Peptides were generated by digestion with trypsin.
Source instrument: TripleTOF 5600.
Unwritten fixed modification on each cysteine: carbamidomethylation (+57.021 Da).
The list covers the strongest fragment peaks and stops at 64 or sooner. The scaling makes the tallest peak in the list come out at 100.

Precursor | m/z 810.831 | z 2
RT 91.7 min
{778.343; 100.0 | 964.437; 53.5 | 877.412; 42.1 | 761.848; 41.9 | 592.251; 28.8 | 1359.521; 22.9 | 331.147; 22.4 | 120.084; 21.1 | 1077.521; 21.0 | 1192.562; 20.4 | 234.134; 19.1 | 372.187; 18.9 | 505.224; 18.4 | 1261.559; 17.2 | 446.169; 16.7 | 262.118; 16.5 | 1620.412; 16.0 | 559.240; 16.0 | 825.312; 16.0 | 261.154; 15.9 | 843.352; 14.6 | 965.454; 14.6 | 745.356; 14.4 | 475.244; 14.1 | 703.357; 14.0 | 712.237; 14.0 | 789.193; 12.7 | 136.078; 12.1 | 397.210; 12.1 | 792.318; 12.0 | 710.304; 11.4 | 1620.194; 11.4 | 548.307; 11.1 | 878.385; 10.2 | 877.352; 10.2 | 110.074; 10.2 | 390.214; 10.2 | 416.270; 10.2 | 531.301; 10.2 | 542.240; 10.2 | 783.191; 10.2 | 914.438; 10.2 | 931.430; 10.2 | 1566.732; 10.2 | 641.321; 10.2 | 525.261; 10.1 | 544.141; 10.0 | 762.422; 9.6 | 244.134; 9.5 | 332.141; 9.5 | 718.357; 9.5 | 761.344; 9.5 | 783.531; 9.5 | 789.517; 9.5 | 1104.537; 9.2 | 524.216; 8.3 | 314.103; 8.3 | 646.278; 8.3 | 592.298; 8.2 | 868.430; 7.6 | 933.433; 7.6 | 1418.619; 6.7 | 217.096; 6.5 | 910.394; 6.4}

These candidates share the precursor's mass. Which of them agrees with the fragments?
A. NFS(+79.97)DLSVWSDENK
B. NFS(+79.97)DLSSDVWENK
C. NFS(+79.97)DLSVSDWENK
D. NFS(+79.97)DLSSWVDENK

NFS(+79.97)DLSVWSDENK, choice A.

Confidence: almost certain
Fragment matches: 244.134 [y2-NH3], 261.154 [y2], 262.118 [b2], 331.147 [b3-H3PO4], 372.187 [y3-H2O], 446.169 [b4-H3PO4], 505.224 [y4], 544.141 [b4], 559.240 [b5-H3PO4], 592.251 [y5], 646.278 [b6-H3PO4], 745.356 [b7-H3PO4], 761.848 [prec-H3PO4++], 778.343 [y6], 825.312 [b7-H2O], 877.412 [y7], 931.430 [b8-H3PO4], 964.437 [y8], 1077.521 [y9], 1192.562 [y10], 1261.559 [y11-H3PO4], 1359.521 [y11]